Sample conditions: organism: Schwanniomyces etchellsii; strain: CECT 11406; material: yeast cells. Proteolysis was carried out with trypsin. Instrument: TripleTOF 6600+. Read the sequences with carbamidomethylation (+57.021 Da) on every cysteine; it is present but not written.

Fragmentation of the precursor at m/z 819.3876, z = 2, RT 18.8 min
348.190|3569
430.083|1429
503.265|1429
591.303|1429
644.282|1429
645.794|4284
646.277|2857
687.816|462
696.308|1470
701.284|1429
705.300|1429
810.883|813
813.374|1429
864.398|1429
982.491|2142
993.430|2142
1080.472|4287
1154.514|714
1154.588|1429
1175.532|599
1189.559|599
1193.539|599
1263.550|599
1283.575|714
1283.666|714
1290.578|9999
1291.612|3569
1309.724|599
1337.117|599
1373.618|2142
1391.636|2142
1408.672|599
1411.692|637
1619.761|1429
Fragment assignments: {"503.265": "y4", "993.430": "y8", "1193.539": "y10", "1290.578": "y11", "645.794": "y11(2+)", "1391.636": "y12", "696.308": "y12(2+)", "348.190": "b3", "1175.532": "y10-18", "1373.618": "y12-18", "687.816": "y12-17(2+)", "810.883": "precursor-17(2+)"}
Peptide: VFTPLSECNSPVCK (90%)
Modified residues: only the fixed ones
Elemental formula: C70H112N18O23S2
Bonds covered: 5 of 13
Precursor neutral mass: 1636.761 Da
Stretches of unproven order: V1-F2, L5-S6, E7-S10, P11-K14